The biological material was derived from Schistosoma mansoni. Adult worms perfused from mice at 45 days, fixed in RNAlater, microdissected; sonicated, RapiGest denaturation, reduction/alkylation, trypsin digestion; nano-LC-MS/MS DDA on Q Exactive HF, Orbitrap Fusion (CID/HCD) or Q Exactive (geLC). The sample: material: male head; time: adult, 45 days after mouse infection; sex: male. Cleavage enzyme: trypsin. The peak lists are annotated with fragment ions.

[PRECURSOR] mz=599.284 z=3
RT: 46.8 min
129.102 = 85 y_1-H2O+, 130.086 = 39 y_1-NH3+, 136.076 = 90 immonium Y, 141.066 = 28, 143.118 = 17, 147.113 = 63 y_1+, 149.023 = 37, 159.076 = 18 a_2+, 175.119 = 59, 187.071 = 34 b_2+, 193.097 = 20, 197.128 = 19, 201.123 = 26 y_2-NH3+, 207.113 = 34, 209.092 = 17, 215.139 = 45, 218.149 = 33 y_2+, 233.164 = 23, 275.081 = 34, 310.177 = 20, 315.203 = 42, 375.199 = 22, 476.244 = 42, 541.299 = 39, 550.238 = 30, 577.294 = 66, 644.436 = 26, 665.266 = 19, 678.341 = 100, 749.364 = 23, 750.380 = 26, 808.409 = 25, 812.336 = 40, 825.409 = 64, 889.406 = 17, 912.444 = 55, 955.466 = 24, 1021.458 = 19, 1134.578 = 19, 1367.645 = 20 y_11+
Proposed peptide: ADLEEQRDVTYEEAK
Confidence in the match: 90%
Next best: none close
Matched intensity: 28%
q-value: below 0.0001
Source protein: Ras-related protein Rab-14 (C4PY91)
Protein positions: 127-141